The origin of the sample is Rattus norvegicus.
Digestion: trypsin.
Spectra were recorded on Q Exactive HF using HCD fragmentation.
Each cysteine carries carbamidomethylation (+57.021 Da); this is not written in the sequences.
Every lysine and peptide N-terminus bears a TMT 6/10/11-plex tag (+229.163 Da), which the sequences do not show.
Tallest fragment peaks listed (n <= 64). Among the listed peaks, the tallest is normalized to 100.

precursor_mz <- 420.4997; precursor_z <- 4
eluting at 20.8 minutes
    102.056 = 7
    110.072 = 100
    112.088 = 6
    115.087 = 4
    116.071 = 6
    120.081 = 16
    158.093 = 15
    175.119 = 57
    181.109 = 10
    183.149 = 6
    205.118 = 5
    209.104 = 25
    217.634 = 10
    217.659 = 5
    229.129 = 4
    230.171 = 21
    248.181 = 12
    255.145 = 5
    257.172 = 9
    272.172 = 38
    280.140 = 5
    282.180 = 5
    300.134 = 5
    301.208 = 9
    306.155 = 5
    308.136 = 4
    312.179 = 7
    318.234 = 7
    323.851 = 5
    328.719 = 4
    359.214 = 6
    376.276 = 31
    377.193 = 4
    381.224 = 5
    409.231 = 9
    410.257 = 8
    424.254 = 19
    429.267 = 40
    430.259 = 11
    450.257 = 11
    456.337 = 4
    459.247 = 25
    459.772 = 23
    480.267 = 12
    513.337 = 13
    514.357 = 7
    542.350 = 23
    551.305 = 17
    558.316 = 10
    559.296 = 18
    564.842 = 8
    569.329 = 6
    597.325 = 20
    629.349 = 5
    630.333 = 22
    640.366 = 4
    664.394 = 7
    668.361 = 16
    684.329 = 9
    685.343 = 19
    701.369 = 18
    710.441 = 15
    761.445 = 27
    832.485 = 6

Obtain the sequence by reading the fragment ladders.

The precursor has m/z 420.4997 and charge 4+, which gives a neutral mass of 1677.970 Da.

Reading the y ions from the C-terminus, with water plus a proton (19.018) as the start:
y1 175.119: +156.101 = R
y2 272.172: +97.053 = P
y3 409.231: +137.059 = H
y4 480.267: +71.036 = A
y5 551.305: +71.038 = A
y6 664.394: +113.089 = L/I
y7 761.445: +97.051 = P
y8 832.485: +71.040 = A
The gap from the last y ion to the whole peptide (MH+) is 846.49, which corresponds to a gap, not read here

b ladder from the N-terminus, baseline proton = 1.007:
b1 301.208: +300.201 = A with the terminal +229.16
b2 429.267: +128.059 = Q
b3 542.350: +113.083 = L/I
b5 710.441: +168.091 = possibly A + P

b 710.441 plus y 832.485 differs from the neutral mass plus two protons by 137.06 = H

Partial sequence: AQL<168.091>HAPLAAHPR. Leu and Ile weigh the same, so both are written L.

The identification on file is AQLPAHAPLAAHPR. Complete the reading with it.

168.091 = PA (calculated 168.090)
Whole peptide: calculated 1677.963 Da, measured 1677.970.

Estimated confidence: very high, 99%
Fragment annotation: 110.072 is imm. H, 175.119 is y1, 429.267 is b2, 272.172 is y2, 761.445 is y7, 209.104 is int(AH), 459.772 is b7(2+), 542.350 is b3, 230.171 is intact tag, 424.254 is b6(2+), 551.305 is y5, 710.441 is b5, 158.093 is y1-NH3, 480.267 is y4, 181.109 is int(AH-CO), 409.231 is y3, 301.208 is b1, 564.842 is b9(2+), 664.394 is y6, 514.357 is a3, 112.088 is imm. R-NH3, 832.485 is y8, 282.180 is int(LPA), 323.851 is y9(3+), 205.118 is y3(2+), 280.140 is int(AHA), 255.145 is y2-NH3, 381.224 is y7(2+), 306.155 is int(PAH), 377.193 is int(PAHA)